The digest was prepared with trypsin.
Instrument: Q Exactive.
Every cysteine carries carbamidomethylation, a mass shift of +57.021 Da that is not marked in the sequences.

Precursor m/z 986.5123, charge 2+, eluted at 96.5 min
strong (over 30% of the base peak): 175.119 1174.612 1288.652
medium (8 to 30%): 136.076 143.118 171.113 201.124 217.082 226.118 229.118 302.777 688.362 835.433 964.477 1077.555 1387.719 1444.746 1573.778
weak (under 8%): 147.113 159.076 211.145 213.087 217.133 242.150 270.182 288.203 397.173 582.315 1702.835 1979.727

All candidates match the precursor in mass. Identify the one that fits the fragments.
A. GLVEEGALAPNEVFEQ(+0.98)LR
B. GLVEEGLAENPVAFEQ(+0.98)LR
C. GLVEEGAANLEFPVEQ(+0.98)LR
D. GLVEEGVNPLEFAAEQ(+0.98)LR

D, namely GLVEEGVNPLEFAAEQ(+0.98)LR.

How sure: very likely, 95%
Assignments: 143.118 is a2, 171.113 is b2, 175.119 is y1, 201.124 is internal VE-CO, 211.145 is internal PL, 229.118 is internal VE, 270.182 is b3, 288.203 is y2, 688.362 is y6, 835.433 is y7, 964.477 is y8, 1077.555 is y9, 1174.612 is y10, 1288.652 is y11, 1387.719 is y12, 1444.746 is y13, 1573.778 is y14, 1702.835 is y15